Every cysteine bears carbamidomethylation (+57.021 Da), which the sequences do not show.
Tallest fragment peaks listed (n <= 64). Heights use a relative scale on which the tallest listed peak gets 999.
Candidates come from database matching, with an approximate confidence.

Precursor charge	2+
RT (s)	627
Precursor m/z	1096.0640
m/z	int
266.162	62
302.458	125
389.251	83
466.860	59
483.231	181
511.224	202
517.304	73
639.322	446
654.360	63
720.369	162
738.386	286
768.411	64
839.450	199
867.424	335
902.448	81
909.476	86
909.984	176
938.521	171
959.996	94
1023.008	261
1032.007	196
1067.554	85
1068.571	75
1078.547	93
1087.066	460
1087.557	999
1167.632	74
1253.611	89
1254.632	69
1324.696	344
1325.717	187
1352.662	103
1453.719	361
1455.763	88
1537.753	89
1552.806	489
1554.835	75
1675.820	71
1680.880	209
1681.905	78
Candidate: SGQTHKVEGTVEVANHQGGKK
Estimated confidence: very high
PTMs: none; Theoretical neutral mass: 2190.1141 Da; Mass error: -0.3 ppm; Taxon: Nasonia vitripennis; Precursor neutral mass: 2190.113 Da
Marked peaks: 266.162 HK internal, 389.251 y4, 483.231 a5, 511.224 b5, 517.304 y5, 639.322 b6, 654.360 y6, 720.369 b7-H2O, 738.386 b7, 768.411 y7, 839.450 y8, 867.424 b8, 909.476 y17++, 909.984 y17++ isotope, 938.521 y9, 959.996 y18++, 1023.008 b20++, 1067.554 y10, 1087.066 prec-H2O++, 1087.557 prec-NH3++, 1253.611 b12, 1324.696 y13, 1352.662 b13, 1453.719 y14, 1537.753 b15, 1552.806 y15, 1680.880 y16

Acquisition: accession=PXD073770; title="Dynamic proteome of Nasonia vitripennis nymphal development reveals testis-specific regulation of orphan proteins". In terms of species, the sample is from Nasonia vitripennis. Protein cleavage by trypsin. These spectra were measured on Q Exactive HF.